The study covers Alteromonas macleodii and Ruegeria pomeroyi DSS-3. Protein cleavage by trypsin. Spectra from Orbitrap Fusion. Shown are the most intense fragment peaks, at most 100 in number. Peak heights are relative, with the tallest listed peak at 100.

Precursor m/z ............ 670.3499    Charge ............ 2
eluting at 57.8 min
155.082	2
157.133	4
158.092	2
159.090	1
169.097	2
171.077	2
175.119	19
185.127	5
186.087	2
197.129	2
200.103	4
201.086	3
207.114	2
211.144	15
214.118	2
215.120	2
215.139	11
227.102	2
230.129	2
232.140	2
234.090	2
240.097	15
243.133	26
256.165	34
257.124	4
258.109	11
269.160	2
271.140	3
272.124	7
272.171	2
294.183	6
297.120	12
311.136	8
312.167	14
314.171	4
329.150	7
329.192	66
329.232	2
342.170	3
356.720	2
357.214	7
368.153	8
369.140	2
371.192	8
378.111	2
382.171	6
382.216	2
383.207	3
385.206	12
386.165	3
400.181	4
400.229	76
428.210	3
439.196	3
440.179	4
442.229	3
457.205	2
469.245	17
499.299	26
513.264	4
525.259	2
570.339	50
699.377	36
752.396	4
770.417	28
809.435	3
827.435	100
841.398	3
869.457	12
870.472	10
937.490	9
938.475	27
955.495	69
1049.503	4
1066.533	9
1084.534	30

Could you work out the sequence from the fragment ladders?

The precursor ion at m/z 670.3499 carries charge 2+, so its neutral mass is 1338.685 Da.

y series, read from the C-terminus, starting from water plus a proton (19.018):
y1 175.119: +156.101 = R
y2 232.140: +57.021 = G
y3 329.192: +97.052 = P
y4 400.229: +71.037 = A
y5 499.299: +99.070 = V
y6 570.339: +71.040 = A
y7 699.377: +129.038 = E
y8 770.417: +71.040 = A
y9 827.435: +57.018 = G
y10 955.495: +128.060 = Q
y11 1084.534: +129.039 = E
Beyond the last y ion, up to the whole peptide (MH+): 255.16 = a mass that would fit R + V

b series | from N-terminus | start H+ (1.007):
b? 256.165: +255.158 = a mass that would fit R + V
b? 385.206: +129.041 = E
b? 513.264: +128.058 = Q
b? 841.398: +328.134 = a stretch that the mass alone does not identify

Sequence with mass gaps: (255.158 Da)EQGAEAVAPGR.

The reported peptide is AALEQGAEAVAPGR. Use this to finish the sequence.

Gap 255.158 -> AAL (255.158)
Total: 1338.689 Da calculated, 1338.685 Da from the precursor.

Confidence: 99%
Explained peaks: [(175.119, "y1+"), (232.140, "y2+"), (329.192, "y3+"), (400.229, "y4+"), (499.299, "y5+"), (570.339, "y6+"), (699.377, "y7+"), (770.417, "y8+"), (827.435, "y9+"), (955.495, "y10+"), (1084.534, "y11+"), (256.165, "b3+"), (385.206, "b4+"), (513.264, "b5+"), (841.398, "b9+"), (158.092, "y1-NH3+"), (312.167, "y3-NH3+"), (383.207, "y4-NH3+"), (752.396, "y8-H2O+"), (937.490, "y10-H2O+"), (938.475, "y10-NH3+"), (469.245, "y10-H2O++"), (1066.533, "y11-H2O+"), (357.214, "a4+"), (155.082, "internal PG"), (157.133, "internal AL-CO"), (169.097, "internal AP"), (185.127, "internal AL"), (186.087, "internal QG"), (201.086, "internal AE"), (215.139, "internal LE-CO"), (240.097, "internal EQ-H2O"), (243.133, "internal LE"), (257.124, "internal QGA"), (258.109, "internal EQ"), (272.124, "internal AEA"), (314.171, "internal ALE"), (371.192, "internal LEQ"), (386.165, "internal EQGA"), (428.210, "internal LEQG"), (442.229, "internal ALEQ")]